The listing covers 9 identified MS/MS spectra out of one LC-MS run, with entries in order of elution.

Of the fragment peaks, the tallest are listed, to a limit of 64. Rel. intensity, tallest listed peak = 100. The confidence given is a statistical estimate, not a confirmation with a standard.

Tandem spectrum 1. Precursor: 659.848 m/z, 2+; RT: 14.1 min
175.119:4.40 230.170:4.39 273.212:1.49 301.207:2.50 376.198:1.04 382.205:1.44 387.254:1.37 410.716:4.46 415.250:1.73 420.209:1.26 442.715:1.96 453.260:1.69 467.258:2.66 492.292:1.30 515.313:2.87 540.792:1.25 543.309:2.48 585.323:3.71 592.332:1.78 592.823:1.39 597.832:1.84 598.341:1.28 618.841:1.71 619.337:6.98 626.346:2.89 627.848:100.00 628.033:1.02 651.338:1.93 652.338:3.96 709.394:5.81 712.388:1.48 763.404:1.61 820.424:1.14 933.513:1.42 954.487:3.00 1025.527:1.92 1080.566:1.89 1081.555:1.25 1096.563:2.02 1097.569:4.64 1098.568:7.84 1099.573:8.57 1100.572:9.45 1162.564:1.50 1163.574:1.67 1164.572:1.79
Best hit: [TMT6plex]-ANQM[Oxidation]HGLFR (prob. 0.90)
Molecular formula: C54[13C]4H92N17[15N]O15S
Intensity explained: 62%
Cleavages seen: 6 of 8
Peak assignments:
mz,ion
175.12,y1
230.17,whole tag
273.21,a1
301.21,b1
387.25,a2
415.25,b2
442.72,b6++
492.29,y4
515.31,a3
543.31,b3
626.35,b4-CH4SO
627.85,parent-CH4SO++
651.34,parent-NH3++
712.39,y6-CH4SO
763.40,b5-CH4SO
820.42,b6-CH4SO
933.51,b7-CH4SO
954.49,y8-CH4SO

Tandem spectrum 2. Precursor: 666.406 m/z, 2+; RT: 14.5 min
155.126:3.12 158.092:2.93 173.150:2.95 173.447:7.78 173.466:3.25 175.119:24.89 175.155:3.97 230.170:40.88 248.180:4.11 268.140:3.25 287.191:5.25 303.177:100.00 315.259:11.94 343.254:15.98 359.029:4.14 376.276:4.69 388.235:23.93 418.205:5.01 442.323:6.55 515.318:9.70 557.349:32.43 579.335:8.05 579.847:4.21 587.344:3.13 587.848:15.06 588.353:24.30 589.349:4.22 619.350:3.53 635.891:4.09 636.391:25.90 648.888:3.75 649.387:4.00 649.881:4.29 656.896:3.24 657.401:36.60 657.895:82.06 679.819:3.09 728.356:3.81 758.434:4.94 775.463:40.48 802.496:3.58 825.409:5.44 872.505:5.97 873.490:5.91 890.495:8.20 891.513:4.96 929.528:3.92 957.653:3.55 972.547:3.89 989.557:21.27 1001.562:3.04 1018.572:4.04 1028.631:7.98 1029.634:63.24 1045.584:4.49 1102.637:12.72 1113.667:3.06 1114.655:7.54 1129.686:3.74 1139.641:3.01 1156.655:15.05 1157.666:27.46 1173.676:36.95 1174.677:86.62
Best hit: [TMT6plex]-IVDK[TMT6plex]DGAR (prob. 0.99)
Molecular formula: C52[13C]8H104N14[15N]2O17
Intensity explained: 56%
Cleavages seen: 6 of 7
Peak assignments:
mz,ion
158.09,y1-NH3
175.12,y1
230.17,whole tag
303.18,y3
315.26,a1
343.25,b1
388.24,y5++
418.21,y4
442.32,b2
515.32,b5++
557.35,b3
657.40,parent-H2O++
657.90,parent-NH3++
758.43,y5-NH3
775.46,y5
890.50,y6
989.56,y7
1029.63,b5

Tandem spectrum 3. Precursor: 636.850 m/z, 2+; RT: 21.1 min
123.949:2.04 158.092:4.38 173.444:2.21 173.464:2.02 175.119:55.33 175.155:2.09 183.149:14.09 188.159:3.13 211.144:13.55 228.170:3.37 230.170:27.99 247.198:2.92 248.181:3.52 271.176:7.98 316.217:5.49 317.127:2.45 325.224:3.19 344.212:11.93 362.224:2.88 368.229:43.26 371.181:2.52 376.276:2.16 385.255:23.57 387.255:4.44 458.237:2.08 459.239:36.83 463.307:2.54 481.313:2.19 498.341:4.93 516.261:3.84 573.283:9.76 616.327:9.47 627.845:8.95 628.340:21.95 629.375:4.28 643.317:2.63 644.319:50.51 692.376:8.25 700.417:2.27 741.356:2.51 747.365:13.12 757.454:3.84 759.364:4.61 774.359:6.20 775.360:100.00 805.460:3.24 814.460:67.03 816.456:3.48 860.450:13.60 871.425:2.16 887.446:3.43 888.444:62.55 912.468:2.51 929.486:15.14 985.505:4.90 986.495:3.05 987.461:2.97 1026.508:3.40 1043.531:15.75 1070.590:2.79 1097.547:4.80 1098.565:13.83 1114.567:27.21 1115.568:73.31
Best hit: [TMT6plex]-NDGGAMIPIR (prob. 0.99)
Molecular formula: C51[13C]4H94N15[15N]O16S
Intensity explained: 74%
Cleavages seen: 9 of 9
Protein: S-adenosylmethionine synthase 3 (METK3, Q9SJL8)
Residues: 178-187
Peak assignments:
mz,ion
158.09,y1-NH3
175.12,y1
183.15,internal IP-CO
211.14,internal IP
230.17,whole tag
271.18,y2-NH3
316.22,a1
317.13,internal GGAM
344.21,b1
368.23,y3-NH3
385.26,y3
459.24,b2
481.31,y4-NH3
498.34,y4
516.26,b3
573.28,b4
616.33,a5
627.85,parent-H2O++
628.34,parent-NH3++
629.38,y5
644.32,b5
700.42,y6
747.37,a6
775.36,b6
814.46,y8
860.45,a7
871.43,b7-NH3
888.44,b7
912.47,y9-NH3
929.49,y9
985.51,b8

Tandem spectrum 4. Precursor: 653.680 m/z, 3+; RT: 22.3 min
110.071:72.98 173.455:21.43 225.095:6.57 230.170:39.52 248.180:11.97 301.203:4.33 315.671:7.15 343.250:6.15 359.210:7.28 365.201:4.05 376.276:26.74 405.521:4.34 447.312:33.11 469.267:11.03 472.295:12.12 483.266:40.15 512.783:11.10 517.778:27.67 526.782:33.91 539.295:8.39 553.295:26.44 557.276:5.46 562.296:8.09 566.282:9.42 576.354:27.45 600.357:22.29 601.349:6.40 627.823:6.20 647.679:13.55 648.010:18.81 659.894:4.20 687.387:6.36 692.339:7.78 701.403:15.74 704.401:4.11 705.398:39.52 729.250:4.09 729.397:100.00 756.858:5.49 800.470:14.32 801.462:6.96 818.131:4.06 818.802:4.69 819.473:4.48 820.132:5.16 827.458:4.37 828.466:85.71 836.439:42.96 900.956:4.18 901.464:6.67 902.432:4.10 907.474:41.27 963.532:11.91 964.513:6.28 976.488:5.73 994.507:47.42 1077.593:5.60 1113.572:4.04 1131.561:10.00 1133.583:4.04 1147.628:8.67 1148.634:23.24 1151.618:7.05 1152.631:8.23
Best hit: [TMT6plex]-ELQEVHSAMEEAK[TMT6plex] (prob. 0.99)
Molecular formula: C78[13C]8H141N19[15N]2O28S
Intensity explained: 78%
Cleavages seen: 12 of 12
Peak assignments:
mz,ion
110.07,immonium H
230.17,whole tag
359.21,b1
376.28,y1
447.31,y2
472.30,b2
483.27,b6++
517.78,b7-H2O++
526.78,b7++
553.30,b8-H2O++
557.28,y8-H2O++
562.30,b8++
566.28,y8++
576.35,y3
600.36,b3
627.82,b9++
647.68,parent-H2O+++
648.01,parent-NH3+++
687.39,y4-H2O
692.34,b10++
701.40,a4
705.40,y4
729.40,b4
756.86,b11++
800.47,a5
828.47,b5
836.44,y5
907.47,y6
976.49,y7-H2O
994.51,y7
1131.56,y8

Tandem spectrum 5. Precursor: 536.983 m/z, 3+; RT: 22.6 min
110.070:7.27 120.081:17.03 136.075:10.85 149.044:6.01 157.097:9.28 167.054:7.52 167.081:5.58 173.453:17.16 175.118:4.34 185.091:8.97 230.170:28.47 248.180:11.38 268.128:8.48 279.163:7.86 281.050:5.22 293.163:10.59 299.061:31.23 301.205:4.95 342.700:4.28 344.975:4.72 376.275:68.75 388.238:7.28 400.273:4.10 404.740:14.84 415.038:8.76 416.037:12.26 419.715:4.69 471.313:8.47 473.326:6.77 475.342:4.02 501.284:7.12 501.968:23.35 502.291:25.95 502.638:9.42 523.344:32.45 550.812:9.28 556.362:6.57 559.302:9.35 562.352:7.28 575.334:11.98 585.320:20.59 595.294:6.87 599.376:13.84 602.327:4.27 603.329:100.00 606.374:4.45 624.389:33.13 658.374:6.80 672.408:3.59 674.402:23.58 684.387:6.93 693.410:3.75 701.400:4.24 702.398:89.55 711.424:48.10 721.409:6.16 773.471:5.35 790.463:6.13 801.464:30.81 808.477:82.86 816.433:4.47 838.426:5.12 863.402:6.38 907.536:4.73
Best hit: [TMT6plex]-ASNTVVPSTFK[TMT6plex] (prob. 0.99)
Molecular formula: C67[13C]8H123N15[15N]2O21
Intensity explained: 66%
Cleavages seen: 9 of 10
Peak assignments:
mz,ion
120.08,immonium F
157.10,internal PS-CO
167.08,internal PS-H2O
185.09,internal PS
230.17,whole tag
301.21,b1
376.28,y1
388.24,b2
404.74,y5++
523.34,y2
575.33,a4
585.32,b4-H2O
603.33,b4
606.37,y3-H2O
624.39,y3
674.40,a5
684.39,b5-H2O
693.41,y4-H2O
702.40,b5
711.42,y4
773.47,a6
790.46,y5-H2O
801.46,b6
808.48,y5
907.54,y6

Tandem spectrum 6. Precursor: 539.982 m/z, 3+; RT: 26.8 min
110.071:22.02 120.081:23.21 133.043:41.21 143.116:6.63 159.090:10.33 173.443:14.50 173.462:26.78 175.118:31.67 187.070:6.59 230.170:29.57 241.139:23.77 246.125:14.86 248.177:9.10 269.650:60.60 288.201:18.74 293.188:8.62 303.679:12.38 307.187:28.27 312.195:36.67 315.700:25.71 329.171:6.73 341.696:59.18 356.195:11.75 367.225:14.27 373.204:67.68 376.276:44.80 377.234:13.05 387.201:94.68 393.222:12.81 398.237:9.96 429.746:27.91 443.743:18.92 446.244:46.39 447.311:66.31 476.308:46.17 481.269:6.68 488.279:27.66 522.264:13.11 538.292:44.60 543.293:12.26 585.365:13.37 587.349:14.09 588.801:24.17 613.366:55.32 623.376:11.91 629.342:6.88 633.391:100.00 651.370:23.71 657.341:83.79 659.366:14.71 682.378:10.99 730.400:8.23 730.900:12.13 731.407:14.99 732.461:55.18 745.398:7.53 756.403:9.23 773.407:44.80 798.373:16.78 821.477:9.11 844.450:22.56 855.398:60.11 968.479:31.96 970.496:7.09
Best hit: [TMT6plex]-FVHC[Carbamidomethyl]IVWAK[TMT6plex] (prob. 0.99)
Molecular formula: C72[13C]8H122N16[15N]2O15S
Intensity explained: 38%
Cleavages seen: 8 of 8
Peak assignments:
mz,ion
110.07,immonium H
120.08,immonium F
133.04,immonium C(cam)
159.09,immonium W
230.17,whole tag
307.19,b3++
376.28,y1
377.23,b1
387.20,b4++
443.74,b5++
447.31,y2
476.31,b2
585.37,a3
613.37,b3
633.39,y3
732.46,y4

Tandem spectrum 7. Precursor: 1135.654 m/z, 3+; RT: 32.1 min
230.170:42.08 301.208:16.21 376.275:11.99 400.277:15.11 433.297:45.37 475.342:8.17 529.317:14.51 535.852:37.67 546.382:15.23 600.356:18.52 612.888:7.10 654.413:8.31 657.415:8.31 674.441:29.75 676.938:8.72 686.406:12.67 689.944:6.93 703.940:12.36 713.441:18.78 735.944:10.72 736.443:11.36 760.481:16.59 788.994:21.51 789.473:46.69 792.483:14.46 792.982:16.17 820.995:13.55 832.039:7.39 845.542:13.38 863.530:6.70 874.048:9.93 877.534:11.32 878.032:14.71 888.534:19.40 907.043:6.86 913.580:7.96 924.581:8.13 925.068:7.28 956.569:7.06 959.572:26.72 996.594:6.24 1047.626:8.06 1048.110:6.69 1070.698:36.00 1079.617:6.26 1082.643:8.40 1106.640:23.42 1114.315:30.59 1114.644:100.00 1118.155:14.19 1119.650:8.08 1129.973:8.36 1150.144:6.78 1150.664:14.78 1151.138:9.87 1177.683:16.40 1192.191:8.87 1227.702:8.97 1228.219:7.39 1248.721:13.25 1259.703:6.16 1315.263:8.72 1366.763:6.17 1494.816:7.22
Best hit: [TMT6plex]-AVEAIK[TMT6plex]PGM[Oxidation]VLGLGTGSTAAFAVDQIGK[TMT6plex] (prob. 0.99)
Molecular formula: C144[13C]12H261N34[15N]3O44S
Intensity explained: 72%
Cleavages seen: 23 of 27
Peak assignments:
mz,ion
230.17,whole tag
301.21,b1
376.28,y1
400.28,b2
433.30,y2
529.32,b3
535.85,b6++
546.38,y3
600.36,b4
612.89,b8++
657.42,y4-NH3
674.44,y4
686.41,b9++
713.44,b5
735.94,b10++
736.44,b10++ isotope
789.47,y5
792.48,b11++
792.98,b11++ isotope
821.00,b12++
877.53,b13++
878.03,b13++ isotope
888.53,y6
956.57,b15++
959.57,y7
1070.70,b6
1106.64,y8
1114.32,parent-CH4SO+++
1114.64,b19++
1129.97,parent-NH3+++
1150.14,b20++
1177.68,y9
1248.72,y10
1494.82,y26-NH3++

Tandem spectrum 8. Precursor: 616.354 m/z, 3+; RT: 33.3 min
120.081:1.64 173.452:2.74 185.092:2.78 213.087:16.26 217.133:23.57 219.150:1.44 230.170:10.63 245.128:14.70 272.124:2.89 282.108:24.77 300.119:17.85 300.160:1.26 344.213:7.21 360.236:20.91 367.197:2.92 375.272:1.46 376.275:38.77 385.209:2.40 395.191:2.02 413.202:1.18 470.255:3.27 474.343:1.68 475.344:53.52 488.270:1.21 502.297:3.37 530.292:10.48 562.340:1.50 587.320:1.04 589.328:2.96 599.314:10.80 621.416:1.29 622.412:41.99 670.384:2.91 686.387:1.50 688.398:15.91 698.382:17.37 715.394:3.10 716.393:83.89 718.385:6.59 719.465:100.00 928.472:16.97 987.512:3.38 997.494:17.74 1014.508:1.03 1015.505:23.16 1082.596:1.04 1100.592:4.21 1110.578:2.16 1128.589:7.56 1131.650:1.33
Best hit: [TMT6plex]-NWSVPDSLPFVK[TMT6plex] (prob. 0.99)
Molecular formula: C82[13C]8H137N17[15N]2O22
Intensity explained: 93%
Cleavages seen: 9 of 11
Peak assignments:
mz,ion
120.08,immonium F
185.09,internal PD-CO
213.09,internal PD
217.13,internal PF-CO
230.17,whole tag
245.13,internal PF
282.11,internal PDS-H2O
300.12,internal PDS
344.21,b1
360.24,y4++
376.28,y1
413.20,internal PDSL
475.34,y2
502.30,a2
530.29,b2
589.33,a3
599.31,b3-H2O
622.41,y3
688.40,a4
698.38,b4-H2O
716.39,b4
719.47,y4
928.47,b6
987.51,a7
997.49,b7-H2O
1015.51,b7
1100.59,a8
1110.58,b8-H2O
1128.59,b8
1131.65,y8

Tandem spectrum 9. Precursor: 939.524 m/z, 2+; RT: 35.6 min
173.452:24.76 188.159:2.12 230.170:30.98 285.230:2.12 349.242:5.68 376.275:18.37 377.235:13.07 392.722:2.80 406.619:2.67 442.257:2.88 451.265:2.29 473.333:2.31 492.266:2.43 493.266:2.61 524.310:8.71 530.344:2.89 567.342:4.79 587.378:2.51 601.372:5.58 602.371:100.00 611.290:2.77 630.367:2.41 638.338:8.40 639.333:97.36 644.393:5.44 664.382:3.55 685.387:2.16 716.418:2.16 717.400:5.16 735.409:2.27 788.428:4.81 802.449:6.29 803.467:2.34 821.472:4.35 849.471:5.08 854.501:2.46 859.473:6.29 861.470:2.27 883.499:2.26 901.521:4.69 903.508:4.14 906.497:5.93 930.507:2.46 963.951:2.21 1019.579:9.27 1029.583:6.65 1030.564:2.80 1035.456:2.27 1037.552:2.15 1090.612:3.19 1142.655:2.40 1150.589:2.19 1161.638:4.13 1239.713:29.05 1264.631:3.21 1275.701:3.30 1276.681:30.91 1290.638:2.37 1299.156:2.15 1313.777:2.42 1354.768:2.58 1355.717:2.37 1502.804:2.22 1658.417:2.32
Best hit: [TMT6plex]-FFDPLGLAADPEK[TMT6plex] (prob. 0.99)
Molecular formula: C83[13C]8H138N16[15N]2O24
Intensity explained: 73%
Cleavages seen: 11 of 12
Peak assignments:
mz,ion
230.17,whole tag
349.24,a1
376.28,y1
377.24,b1
524.31,b2
602.37,y3
639.33,b3
717.40,y4
788.43,y5
821.47,a5
849.47,b5
859.47,y6
906.50,b6
930.51,parent-H2O++
1019.58,b7
1029.58,y8
1090.61,b8
1142.66,y9
1161.64,b9
1239.71,y10
1276.68,b10
1355.72,b11-H2O

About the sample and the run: The biological source of the sample is Arabidopsis thaliana. Sample conditions: material: seedling. Proteins were subjected to digestion with trypsin. The measurements used Q Exactive as the mass spectrometer and HCD for fragmentation.